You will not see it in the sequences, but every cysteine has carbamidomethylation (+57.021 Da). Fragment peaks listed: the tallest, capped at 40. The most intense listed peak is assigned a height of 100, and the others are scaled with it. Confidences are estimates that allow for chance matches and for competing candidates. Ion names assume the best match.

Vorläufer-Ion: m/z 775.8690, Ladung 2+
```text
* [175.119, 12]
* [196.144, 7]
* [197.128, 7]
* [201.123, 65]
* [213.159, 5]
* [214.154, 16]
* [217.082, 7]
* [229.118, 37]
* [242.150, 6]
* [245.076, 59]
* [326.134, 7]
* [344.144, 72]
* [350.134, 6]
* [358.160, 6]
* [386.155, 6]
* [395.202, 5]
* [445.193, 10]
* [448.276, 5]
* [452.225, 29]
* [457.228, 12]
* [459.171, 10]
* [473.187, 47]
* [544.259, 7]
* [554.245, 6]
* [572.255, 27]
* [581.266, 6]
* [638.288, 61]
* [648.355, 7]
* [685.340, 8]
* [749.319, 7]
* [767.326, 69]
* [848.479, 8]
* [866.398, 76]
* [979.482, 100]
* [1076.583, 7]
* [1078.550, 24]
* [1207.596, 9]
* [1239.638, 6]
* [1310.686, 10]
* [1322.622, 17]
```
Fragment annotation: 175.119 [y1], 201.123 [a2], 213.159 [VL internal], 217.082 [DE-CO internal], 229.118 [b2], 245.076 [DE internal], 326.134 [b3-H2O], 344.144 [b3], 358.160 [IDE internal], 395.202 [y3], 445.193 [a4], 452.225 [y4], 457.228 [IDEV internal], 473.187 [b4], 544.259 [a5], 554.245 [b5-H2O], 572.255 [b5], 581.266 [y5], 638.288 [y6], 685.340 [b6], 749.319 [y7-H2O], 767.326 [y7], 866.398 [y8], 979.482 [y9], 1078.550 [y10], 1207.596 [y11], 1322.622 [y12]
First choice: DIDEVLVEGEGGYR - near certain
Elemental formula: C66H103N17O26
Calculated mass: 1549.7260 Da
Bonds covered: 11 of 13
Source protein: Ribonuclease E (rne, Q5LS75)
Position in protein: 419-432
Order not shown by the fragments: D1-I2, G12-Y13

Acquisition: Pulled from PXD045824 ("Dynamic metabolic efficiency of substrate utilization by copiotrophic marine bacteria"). Organisms in this study: Alteromonas macleodii and Ruegeria pomeroyi DSS-3. Sample conditions: strain: DSS-3; material: cells; medium: acetate. Proteolysis was carried out with trypsin. Instrument | Orbitrap Fusion.